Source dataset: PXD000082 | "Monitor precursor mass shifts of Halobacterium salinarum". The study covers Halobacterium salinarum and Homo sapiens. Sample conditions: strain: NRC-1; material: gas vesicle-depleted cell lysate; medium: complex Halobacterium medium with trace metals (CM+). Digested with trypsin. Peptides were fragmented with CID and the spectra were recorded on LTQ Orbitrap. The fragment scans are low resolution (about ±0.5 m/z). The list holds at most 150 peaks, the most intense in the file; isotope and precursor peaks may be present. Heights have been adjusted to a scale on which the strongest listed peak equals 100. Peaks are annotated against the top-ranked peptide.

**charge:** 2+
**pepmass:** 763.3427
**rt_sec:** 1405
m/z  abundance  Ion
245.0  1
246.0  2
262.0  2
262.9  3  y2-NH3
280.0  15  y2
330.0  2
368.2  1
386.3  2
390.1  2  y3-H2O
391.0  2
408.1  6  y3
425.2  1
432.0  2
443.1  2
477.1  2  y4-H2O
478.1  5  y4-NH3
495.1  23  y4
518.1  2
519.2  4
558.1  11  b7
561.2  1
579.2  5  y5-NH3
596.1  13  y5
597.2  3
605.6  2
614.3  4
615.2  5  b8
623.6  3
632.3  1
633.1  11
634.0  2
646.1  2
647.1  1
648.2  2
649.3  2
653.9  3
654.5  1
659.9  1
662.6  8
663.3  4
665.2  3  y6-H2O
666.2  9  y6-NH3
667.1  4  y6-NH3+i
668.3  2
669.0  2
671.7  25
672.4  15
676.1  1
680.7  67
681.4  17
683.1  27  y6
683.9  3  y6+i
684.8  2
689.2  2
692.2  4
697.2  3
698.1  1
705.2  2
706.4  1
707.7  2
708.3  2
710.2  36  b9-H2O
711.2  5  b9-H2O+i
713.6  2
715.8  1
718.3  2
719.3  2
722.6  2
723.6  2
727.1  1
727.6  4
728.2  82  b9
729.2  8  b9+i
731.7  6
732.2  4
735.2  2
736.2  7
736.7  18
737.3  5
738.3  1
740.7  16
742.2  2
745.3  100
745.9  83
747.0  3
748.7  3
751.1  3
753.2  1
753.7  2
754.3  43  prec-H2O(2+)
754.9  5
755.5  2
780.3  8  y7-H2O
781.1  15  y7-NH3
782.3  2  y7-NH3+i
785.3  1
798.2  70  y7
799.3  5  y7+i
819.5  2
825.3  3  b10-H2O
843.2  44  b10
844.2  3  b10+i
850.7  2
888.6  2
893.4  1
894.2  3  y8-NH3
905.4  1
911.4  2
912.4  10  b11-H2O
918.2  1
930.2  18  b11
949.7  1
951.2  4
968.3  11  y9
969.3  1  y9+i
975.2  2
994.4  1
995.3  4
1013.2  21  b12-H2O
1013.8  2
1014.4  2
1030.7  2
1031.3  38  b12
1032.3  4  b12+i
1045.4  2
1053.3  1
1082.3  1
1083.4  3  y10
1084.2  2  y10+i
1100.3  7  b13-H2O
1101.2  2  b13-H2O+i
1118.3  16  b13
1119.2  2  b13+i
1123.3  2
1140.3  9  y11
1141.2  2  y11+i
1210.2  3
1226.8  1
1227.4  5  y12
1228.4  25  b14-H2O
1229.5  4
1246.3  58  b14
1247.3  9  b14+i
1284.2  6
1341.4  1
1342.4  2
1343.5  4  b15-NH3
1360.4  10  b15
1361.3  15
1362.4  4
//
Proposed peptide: IAGGSGDGIDSTSQNF
Posterior probability: 0.99
Could also be: none found
Chemical formula: C62H96N18O27 | Precursor error: +1.1 ppm | Backbone bonds with an ion: 12 of 15 | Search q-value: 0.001 | Measured neutral mass: 1524.671 Da | Termini: one end was not made by the enzyme